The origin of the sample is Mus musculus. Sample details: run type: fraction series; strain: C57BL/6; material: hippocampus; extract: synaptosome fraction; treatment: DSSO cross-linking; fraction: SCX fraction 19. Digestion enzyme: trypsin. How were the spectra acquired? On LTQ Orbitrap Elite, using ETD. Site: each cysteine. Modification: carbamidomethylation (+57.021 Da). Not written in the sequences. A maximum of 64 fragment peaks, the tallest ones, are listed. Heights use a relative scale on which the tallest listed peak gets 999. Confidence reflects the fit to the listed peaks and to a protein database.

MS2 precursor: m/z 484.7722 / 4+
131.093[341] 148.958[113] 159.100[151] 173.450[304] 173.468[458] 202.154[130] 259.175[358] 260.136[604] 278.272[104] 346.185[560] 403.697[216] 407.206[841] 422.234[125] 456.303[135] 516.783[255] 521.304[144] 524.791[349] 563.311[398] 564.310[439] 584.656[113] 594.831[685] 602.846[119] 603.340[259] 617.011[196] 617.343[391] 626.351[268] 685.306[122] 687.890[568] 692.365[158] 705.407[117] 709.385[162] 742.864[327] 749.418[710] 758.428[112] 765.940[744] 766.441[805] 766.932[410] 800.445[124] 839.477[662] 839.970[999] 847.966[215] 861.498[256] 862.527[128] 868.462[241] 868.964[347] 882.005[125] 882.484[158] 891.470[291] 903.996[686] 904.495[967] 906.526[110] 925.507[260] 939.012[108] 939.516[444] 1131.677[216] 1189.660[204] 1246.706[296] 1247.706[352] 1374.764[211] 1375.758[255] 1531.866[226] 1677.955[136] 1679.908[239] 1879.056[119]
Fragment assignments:
- 1531.87: y12
- 131.09: z1
- 260.14: z2
- 407.21: z3
- 563.31: z4
- 346.19: z5 2+
- 403.70: z6 2+
- 516.78: z8 2+
- 594.83: z9 2+
- 758.43: z12 2+
- 839.97: z13 2+
- 868.46: z14 2+
- 617.01: z15 3+
- 202.15: c2
- 259.18: c3
- 422.23: c4
- 521.30: c5
- 749.42: c7
- 1131.68: c10
- 1246.71: c11
- 1374.76: c12
- 687.89: c12 2+
- 765.94: c13 2+
- 1677.96: c14
- 839.48: c14 2+
- 904.00: c15 2+
- 564.31: z4+H
- 1189.66: z9+H
- 1679.91: z13+H
- 617.34: z15 3+ isotope
- 766.44: c13 2+ isotope
- 868.96: z14 2+ isotope
- 904.50: c15 2+ isotope
- 1247.71: c11 isotope
- 1375.76: c12 isotope
Top candidate: ALGYVLDRIIDQRFEK (secure, 99%)
PTMs: none
Molecular formula: C88H142N24O25
Matched intensity: 71%
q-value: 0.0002
From protein: Inositol polyphosphate-5-phosphatase A (Inpp5a, Q7TNC9)
Protein's organism: Mus musculus
Observed mass: 1935.060 Da
Stretches of unproven order: L6-D7